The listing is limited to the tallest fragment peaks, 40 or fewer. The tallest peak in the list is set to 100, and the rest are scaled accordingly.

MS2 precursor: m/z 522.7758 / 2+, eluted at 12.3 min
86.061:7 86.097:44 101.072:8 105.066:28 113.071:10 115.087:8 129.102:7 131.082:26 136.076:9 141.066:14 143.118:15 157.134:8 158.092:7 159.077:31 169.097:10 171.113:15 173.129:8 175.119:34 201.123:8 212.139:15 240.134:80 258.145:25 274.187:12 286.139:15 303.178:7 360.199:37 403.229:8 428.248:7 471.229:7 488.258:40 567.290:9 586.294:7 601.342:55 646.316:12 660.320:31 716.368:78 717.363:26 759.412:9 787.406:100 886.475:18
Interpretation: GTVADLQGGAR
Estimated confidence: near certain, 99%
PTMs: none; Formula: C42H73N15O16; Monoisotopic mass: 1043.5360 Da; Precursor error: +1.0 ppm; Share of listed intensity explained: 75%; Backbone bonds with an ion: 8 of 10; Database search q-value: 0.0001; From protein: Uncharacterized protein (MXAN_4685, Q1D3C2); Residues whose order the peaks leave open: G1-T2, G9-A10
Ion assignments:
m/z 86.097: immonium L/I
m/z 101.072: immonium Q
m/z 131.082: a_2+
m/z 141.066: b_2-H2O+
m/z 143.118: internal-VA-CO
m/z 158.092: y_1-NH3+
m/z 159.077: b_2+
m/z 171.113: internal-VA
m/z 173.129: internal-TV-CO
m/z 175.119: y_1+
m/z 201.123: internal-TV
m/z 240.134: b_3-H2O+
m/z 258.145: b_3+
m/z 286.139: internal-VAD
m/z 303.178: y_3+
m/z 360.199: y_4+
m/z 471.229: y_5-NH3+
m/z 488.258: y_5+
m/z 601.342: y_6+
m/z 716.368: y_7+
m/z 787.406: y_8+
m/z 886.475: y_9+

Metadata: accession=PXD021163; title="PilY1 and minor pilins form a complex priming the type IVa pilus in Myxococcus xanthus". The biological source of the sample is Myxococcus xanthus DK 1622. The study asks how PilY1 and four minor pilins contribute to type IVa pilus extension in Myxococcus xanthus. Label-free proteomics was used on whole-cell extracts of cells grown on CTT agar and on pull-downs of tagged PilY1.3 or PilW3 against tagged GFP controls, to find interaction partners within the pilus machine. Experimental condition: strain: DK1622 derivative. Proteins were cut into peptides with trypsin. The data come from Q Exactive.